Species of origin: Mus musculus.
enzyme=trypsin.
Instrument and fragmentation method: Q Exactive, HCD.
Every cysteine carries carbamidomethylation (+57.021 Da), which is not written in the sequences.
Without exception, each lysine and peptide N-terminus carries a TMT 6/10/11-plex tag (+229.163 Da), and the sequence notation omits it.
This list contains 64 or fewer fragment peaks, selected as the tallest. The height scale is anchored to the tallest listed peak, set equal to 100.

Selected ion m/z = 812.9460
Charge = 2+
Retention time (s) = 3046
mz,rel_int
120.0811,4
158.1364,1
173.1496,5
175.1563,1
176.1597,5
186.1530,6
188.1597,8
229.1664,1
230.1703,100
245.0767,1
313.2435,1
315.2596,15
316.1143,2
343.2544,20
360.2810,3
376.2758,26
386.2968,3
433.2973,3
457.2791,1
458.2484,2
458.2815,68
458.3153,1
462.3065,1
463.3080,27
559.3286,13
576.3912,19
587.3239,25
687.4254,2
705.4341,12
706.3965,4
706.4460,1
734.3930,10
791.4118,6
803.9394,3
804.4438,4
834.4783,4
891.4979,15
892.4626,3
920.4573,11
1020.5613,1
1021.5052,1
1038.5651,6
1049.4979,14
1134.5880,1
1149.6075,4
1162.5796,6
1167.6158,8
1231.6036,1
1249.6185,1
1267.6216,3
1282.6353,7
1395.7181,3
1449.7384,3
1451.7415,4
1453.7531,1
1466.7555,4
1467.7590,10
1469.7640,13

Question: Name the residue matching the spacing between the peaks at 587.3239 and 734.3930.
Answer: The distance between the peaks is 147.0691, which fits the residue mass of phenylalanine (F), 147.0684.

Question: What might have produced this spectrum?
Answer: LDEFGEQ[+0.9840]LSK
How sure: 0.99

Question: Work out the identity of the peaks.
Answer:
- imm F, 120.0811
- intact tag, 230.1703
- DE internal, 245.0767
- a1, 315.2596
- GEQ[+0.9840] internal, 316.1143
- b1, 343.2544
- y1, 376.2758
- b2, 458.2815
- y2, 463.3080
- a3, 559.3286
- y3, 576.3912
- b3, 587.3239
- y4-H2O, 687.4254
- y4, 705.4341
- a4, 706.3965
- b4, 734.3930
- b5, 791.4118
- precursor-H2O++, 803.9394
- precursor-H2O++ M+1, 804.4438
- y5, 834.4783
- y6, 891.4979
- a6, 892.4626
- b6, 920.4573
- y7-H2O, 1020.5613
- a7, 1021.5052
- y7, 1038.5651
- b7, 1049.4979
- a8, 1134.5880
- y8-H2O, 1149.6075
- b8, 1162.5796
- y8, 1167.6158
- b9-H2O, 1231.6036
- b9, 1249.6185
- y9, 1282.6353

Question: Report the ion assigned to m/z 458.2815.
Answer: m/z 458.2815 is labelled b2, which refers to the first 2 residues (LD), charge 1+.

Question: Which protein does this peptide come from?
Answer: Sarcoplasmic/endoplasmic reticulum calcium ATPase 1 (Atp2a1, Q8R429), residues 253 to 262; the same sequence is also encoded elsewhere (other genes: 1).